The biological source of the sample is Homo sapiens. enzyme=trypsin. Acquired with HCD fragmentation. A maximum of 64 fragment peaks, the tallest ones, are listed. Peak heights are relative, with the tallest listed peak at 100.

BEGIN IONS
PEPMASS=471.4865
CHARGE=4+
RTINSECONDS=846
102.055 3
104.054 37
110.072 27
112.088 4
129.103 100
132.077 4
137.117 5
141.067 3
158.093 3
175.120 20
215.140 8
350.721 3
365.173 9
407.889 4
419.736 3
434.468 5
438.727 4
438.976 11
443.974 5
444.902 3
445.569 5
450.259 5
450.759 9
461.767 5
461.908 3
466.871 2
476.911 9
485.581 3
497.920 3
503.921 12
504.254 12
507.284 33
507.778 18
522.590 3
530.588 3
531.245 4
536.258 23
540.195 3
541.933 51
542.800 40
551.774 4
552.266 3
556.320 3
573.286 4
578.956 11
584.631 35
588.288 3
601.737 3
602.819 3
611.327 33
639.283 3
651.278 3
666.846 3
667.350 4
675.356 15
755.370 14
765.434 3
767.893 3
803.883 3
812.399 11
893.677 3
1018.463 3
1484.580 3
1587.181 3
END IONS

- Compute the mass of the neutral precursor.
  It is 1881.917 Da, since (m/z − 1.00728) × 4 gives that value.

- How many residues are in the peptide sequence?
  It has 16 residues.

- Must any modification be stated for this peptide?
  Yes. Modification entry: carbamidomethylation on C4.

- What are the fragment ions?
  175.120  y1
450.259  y8^2
507.284  y9^2
542.800  y10^2
611.327  y11^2
407.889  y11^3
675.356  y12^2
755.370  y13^2
503.921  y13^3
812.399  y14^2
541.933  y14^3
584.631  y15^3
438.727  y15^4
158.093  y1-NH3
602.819  y11-NH3^2
666.846  y12-NH3^2
803.883  y14-NH3^2
102.055  imm E
104.054  imm M
110.072  imm H
112.088  imm R-NH3
504.254  y13^3 isotope
667.350  y12-NH3^2 isotope

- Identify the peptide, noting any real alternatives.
  MKNC(+57.02)QHANAERPTVAR
Confidence: 0.99